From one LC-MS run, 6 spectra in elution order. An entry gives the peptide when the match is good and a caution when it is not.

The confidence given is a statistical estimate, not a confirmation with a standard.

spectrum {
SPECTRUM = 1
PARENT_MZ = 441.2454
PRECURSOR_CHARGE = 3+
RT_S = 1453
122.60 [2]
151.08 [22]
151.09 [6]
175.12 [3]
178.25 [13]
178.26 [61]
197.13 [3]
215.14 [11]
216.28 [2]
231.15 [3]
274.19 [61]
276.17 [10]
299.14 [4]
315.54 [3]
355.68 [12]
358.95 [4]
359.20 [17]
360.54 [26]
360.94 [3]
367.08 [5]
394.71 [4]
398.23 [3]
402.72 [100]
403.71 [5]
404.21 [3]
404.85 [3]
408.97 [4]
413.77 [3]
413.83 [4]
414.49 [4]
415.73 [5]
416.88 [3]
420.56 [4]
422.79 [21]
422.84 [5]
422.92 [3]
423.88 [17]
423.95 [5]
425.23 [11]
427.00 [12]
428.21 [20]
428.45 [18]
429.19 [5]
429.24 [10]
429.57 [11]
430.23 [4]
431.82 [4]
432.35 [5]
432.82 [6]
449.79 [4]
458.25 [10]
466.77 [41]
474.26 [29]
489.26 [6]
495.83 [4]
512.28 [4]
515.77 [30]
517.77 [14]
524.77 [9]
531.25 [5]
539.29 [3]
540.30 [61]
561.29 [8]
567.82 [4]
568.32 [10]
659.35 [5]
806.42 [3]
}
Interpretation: EIFKSSRAEVR
Assignment confidence: confident
Theoretical neutral mass: 1320.7150 Da
Bond coverage: 7 of 10
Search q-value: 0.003
Precursor neutral mass: 1320.714 Da
Annotation:
  175.12 y1
  274.19 y2
  359.20 y6^2+
  402.72 y7^2+
  466.77 y8^2+
  540.30 y9^2+
  360.54 y9^3+
  398.23 y10^3+
  524.77 b9^2+
  458.25 y8-17^2+
  415.73 b7-18^2+
  515.77 b9-18^2+
  215.14 a2
  276.17 FK internal

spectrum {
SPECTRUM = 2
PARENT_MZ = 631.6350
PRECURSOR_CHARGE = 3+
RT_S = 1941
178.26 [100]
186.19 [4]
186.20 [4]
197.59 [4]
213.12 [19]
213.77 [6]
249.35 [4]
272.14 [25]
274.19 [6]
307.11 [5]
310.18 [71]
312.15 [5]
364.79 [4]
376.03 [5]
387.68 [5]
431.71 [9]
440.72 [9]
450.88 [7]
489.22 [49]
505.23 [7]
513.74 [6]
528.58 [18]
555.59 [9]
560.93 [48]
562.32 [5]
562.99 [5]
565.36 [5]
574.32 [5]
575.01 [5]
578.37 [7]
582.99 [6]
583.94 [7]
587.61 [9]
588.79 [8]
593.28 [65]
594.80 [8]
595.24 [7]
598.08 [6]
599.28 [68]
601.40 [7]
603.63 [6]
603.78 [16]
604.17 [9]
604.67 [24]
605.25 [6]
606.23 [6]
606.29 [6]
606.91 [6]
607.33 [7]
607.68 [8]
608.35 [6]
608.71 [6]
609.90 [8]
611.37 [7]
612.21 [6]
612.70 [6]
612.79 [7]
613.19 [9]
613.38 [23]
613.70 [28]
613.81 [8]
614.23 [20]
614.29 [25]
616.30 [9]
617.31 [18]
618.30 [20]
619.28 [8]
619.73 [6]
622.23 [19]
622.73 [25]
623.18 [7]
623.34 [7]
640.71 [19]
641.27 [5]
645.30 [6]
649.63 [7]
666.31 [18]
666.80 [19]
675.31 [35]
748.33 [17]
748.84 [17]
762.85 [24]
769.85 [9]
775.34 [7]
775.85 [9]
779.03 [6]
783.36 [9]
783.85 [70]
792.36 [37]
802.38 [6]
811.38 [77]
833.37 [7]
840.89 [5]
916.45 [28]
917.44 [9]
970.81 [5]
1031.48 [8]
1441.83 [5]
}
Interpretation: RDYPSSRDTRDYAPPP
Assignment confidence: probable
Theoretical neutral mass: 1891.8813 Da
Bond coverage: 7 of 15
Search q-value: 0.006
Precursor neutral mass: 1891.883 Da
Annotation:
  213.12 y2
  310.18 y3
  916.45 y8
  1031.48 y9
  811.38 y14^2+
  272.14 b2
  619.28 b5
  431.71 b7^2+
  489.22 b8^2+
  675.31 b11^2+
  792.36 b13^2+
  840.89 b14^2+
  802.38 y14-18^2+
  666.31 b11-18^2+
  666.80 b11-17^2+
  748.33 b12-17^2+
  783.36 b13-18^2+
  783.85 b13-17^2+
  748.84 b12-17^2+ isotope

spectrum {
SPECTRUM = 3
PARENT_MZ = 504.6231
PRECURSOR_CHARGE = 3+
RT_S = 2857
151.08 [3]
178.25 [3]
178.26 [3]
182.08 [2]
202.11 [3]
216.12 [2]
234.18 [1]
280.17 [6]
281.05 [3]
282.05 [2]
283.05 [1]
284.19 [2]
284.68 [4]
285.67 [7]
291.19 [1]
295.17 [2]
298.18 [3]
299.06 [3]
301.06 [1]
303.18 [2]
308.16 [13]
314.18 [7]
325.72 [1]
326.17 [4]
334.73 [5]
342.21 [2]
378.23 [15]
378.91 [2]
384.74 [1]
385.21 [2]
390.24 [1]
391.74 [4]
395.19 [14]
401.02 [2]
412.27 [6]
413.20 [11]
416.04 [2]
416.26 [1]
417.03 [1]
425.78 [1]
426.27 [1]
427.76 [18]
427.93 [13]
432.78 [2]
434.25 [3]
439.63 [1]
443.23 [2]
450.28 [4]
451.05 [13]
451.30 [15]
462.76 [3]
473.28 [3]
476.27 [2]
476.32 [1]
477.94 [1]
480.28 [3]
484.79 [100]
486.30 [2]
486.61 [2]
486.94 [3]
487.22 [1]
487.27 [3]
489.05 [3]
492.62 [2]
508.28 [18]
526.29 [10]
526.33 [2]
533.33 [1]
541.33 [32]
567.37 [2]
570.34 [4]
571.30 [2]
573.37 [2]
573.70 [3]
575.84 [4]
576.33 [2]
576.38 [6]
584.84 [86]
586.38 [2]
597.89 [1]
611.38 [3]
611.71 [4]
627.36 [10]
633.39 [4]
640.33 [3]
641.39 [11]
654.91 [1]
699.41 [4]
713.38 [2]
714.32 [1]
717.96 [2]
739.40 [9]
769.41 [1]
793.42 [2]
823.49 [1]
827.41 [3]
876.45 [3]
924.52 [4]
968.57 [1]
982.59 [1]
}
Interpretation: ETISLNVKGPGLQR
Assignment confidence: confident
Theoretical neutral mass: 1510.8467 Da
Bond coverage: 11 of 13
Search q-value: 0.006
Protein match: Dynamin-like GTPase OPA1, mitochondrial (OPA1, O60313)
Location: 380-393
Precursor neutral mass: 1510.847 Da
Annotation:
  303.18 y2
  416.26 y3
  473.28 y4
  570.34 y5
  285.67 y5^2+
  627.36 y6
  314.18 y6^2+
  378.23 y7^2+
  427.76 y8^2+
  968.57 y9
  484.79 y9^2+
  541.33 y10^2+
  584.84 y11^2+
  641.39 y12^2+
  427.93 y12^3+
  476.27 y9-17^2+
  575.84 y11-18^2+
  576.33 y11-17^2+
  326.17 b3-18
  413.20 b4-18
  526.29 b5-18
  640.33 b6-18
  739.40 b7-18
  434.25 b8-18^2+
  924.52 b9-18
  462.76 b9-18^2+
  342.21 NVK internal

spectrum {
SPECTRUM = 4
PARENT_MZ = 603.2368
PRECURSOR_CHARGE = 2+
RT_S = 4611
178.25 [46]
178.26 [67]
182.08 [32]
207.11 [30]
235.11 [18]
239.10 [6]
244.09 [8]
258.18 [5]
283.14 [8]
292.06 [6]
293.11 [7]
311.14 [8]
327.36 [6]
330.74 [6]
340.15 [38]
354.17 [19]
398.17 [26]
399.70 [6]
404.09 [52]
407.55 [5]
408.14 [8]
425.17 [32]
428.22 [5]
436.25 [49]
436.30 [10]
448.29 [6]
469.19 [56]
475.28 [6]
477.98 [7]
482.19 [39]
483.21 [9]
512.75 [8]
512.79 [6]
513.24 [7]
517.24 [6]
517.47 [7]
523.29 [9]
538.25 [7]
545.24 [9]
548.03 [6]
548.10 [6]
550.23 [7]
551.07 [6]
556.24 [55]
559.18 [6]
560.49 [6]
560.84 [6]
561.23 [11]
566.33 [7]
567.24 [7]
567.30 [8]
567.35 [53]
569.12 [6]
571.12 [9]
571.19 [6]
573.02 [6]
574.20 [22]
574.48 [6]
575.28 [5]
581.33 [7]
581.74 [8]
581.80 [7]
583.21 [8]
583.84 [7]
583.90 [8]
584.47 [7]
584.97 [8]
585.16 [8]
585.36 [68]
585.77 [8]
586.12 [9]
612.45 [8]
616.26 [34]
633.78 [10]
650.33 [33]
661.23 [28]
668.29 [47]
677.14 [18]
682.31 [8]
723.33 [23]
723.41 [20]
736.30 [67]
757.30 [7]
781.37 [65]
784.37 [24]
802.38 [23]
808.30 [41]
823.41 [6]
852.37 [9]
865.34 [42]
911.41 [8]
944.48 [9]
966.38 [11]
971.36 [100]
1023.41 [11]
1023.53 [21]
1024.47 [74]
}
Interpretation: no peptide assigned
Precursor neutral mass: 1204.459 Da
Seems to contain ions of: FYDYFETGY, charge 2, m/z 602.75; its peaks: y1 182.08, y2 239.10, b2 311.14, y3 340.15, y4 469.19, y5 616.26, b5 736.30, b6 865.34, b7 966.38, b8 1023.41

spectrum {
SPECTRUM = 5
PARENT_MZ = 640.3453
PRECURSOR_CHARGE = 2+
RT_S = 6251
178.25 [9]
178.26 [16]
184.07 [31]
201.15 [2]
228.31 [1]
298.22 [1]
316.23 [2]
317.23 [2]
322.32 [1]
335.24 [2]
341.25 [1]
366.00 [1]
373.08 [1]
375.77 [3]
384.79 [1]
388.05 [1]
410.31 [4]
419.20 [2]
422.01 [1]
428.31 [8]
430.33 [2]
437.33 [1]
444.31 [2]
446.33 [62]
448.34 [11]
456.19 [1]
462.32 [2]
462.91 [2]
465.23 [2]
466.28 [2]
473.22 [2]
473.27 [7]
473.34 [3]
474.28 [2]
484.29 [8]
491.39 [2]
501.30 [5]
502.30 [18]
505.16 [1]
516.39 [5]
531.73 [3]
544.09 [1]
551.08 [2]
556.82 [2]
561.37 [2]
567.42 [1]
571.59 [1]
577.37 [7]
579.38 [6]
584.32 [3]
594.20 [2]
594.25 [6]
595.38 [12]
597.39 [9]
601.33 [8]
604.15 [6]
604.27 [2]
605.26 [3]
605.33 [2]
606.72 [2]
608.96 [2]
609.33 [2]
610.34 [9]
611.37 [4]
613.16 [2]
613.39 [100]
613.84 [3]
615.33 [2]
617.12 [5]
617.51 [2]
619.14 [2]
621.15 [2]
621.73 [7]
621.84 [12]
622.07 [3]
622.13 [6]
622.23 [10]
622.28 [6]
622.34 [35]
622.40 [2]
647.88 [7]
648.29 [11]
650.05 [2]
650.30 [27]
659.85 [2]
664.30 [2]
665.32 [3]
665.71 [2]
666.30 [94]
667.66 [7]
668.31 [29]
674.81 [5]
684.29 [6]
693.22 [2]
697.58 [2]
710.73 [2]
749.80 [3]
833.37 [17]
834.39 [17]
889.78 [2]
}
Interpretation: none found
Precursor neutral mass: 1278.676 Da

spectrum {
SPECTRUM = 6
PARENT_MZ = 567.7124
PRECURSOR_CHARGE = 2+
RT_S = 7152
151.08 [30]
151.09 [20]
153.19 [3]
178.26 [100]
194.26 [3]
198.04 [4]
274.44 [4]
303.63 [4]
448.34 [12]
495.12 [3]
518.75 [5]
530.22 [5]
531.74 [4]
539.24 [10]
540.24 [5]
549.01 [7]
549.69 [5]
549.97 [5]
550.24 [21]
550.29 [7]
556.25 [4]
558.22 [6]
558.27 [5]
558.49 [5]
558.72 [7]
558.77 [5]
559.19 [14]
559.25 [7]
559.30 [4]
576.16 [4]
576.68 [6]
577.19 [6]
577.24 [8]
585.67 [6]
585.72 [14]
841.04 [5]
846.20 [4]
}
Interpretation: not identified
Precursor neutral mass: 1133.410 Da

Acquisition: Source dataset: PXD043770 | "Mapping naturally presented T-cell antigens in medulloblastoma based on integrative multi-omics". Sample origin: Homo sapiens. Immunopeptidomics atlas of medulloblastoma: HLA class I and class II peptides were immunoprecipitated from tumors of patients and sequenced by LC-MS/MS to find tumor-associated antigens, compared against a benign immunopeptidome database and integrated with transcriptomic and epigenetic data. Each tumor gives HLA class I and, for some, class II eluates, often with repeated injections. Conditions of this sample: material: brain tumor tissue; clinical group: medulloblastoma; extract: HLA class I immunoprecipitation (W6/32). Sample preparation did not include digestion with a protease. The spectra come from Orbitrap Fusion Lumos, and fragmentation was by CID.